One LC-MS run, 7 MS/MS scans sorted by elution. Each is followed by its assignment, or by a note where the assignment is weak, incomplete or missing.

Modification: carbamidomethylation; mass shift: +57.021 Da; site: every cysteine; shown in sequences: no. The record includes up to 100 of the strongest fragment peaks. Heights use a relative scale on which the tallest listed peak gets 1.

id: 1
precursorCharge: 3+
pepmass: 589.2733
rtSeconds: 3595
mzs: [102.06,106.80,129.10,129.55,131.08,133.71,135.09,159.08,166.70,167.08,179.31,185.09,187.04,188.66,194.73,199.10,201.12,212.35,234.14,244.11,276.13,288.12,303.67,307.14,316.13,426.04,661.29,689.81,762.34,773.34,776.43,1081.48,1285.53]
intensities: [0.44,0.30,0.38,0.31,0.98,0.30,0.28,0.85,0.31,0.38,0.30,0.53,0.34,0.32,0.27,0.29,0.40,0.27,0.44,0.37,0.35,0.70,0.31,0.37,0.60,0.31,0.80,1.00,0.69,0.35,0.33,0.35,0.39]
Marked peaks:
234.14  y2 +SK
1081.48  y10
689.81  y13²⁺ +PAE
159.08  b2 +SA
288.12  b3 +E
129.10  y1-H2O
131.08  a2
102.06  E immonium
Top candidate: SAEVPAEASMKDGEESK picked at isotope +1 (good)
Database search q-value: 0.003

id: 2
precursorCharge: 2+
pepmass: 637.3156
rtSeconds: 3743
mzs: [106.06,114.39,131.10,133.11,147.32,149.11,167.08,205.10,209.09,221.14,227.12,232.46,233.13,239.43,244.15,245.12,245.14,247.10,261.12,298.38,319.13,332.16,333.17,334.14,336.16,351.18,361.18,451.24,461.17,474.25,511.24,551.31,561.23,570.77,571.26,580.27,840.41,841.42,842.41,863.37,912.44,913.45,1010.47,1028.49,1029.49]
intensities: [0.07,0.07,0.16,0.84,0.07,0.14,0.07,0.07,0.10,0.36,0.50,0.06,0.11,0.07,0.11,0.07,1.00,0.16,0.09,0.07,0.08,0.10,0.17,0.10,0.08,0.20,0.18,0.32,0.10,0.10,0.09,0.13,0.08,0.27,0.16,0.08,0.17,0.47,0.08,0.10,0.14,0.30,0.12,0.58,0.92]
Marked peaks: no assignments
Top candidate: unknown

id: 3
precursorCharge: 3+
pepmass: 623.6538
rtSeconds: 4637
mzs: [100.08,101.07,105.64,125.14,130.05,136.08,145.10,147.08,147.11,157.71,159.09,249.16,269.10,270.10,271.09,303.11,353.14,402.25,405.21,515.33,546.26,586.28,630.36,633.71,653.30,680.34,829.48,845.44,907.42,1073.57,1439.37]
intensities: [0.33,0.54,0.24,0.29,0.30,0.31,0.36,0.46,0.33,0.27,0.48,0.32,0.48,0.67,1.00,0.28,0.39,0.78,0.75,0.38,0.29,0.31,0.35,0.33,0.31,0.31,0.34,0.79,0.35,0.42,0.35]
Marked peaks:
402.25  y4
515.33  y5 +I
630.36  y6 +D
845.44  y8 +TN
680.34  b6
907.42  b9-H2O
Top candidate: VVHNETSTGVTNDIGAVR (good)
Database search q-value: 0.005

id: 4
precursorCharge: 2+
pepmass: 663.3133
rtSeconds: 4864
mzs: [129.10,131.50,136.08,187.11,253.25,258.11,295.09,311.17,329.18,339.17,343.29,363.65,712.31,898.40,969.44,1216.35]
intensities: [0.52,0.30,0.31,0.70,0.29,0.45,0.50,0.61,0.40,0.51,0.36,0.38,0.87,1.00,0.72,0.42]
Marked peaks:
187.11  y2 +PA
898.40  y8
969.44  y9 +A
258.11  b3 +EAG
339.17  b4-H2O
712.31  int PDRPMD
Top candidate: EAGVAPDRPMDPA (good)
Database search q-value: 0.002

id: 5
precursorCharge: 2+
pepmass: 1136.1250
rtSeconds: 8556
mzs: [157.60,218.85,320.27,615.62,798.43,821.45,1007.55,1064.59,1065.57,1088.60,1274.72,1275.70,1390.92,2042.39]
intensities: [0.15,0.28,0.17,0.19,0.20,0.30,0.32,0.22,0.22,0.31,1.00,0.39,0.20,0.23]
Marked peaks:
1007.55  y10
1064.59  y11 +G
1274.72  y13 +PL
798.43  b8
Top candidate: IIGEVSQAAQPLGPPLAQDAKPA (tentative)

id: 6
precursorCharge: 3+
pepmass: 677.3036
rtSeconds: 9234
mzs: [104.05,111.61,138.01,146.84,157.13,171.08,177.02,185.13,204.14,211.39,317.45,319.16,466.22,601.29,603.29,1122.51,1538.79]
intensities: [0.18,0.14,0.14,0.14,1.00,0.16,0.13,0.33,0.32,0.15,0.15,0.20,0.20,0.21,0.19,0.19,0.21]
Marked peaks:
204.14  y2 +GK
319.16  y3 +D
603.29  y5 +HF
1122.51  y9
185.13  b2 +AI
157.13  a2
104.05  M immonium
Top candidate: AITSEDGMTADWFHFDGK picked at isotope +2 (good)
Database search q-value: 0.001

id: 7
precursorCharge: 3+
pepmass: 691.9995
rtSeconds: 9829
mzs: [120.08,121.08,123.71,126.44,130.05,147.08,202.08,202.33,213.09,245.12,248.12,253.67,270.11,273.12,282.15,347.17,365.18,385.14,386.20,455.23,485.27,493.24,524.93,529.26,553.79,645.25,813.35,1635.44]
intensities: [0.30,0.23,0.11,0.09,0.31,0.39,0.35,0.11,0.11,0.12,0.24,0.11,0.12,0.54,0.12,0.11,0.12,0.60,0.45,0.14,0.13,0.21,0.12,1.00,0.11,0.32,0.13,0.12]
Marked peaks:
147.08  y1 +Q
248.12  y2 +T
529.26  y5 +PPS
202.08  b2 +NS
273.12  b3 +A
386.20  b4 +L
485.27  b5 +V
130.05  y1-NH3
245.12  a3
213.09  int PD
270.11  int PDG
282.15  int PPS
385.14  int PDGD
645.25  int PYPDGD
120.08  F immonium
Top candidate: NSALVPYPDGDPAFTPPSTQ (good)
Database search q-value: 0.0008

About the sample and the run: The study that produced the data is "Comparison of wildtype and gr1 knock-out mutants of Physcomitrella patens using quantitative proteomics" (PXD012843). In terms of species, the sample is from Physcomitrium patens. Sample details: material: protonema; treatment: high light; time: 1 h; mixed genotypes: wild type background (plastid roGFP2 sensor line) and gr1 knockout. Digestion was done with trypsin. MS/MS on Q Exactive, fragmentation by HCD.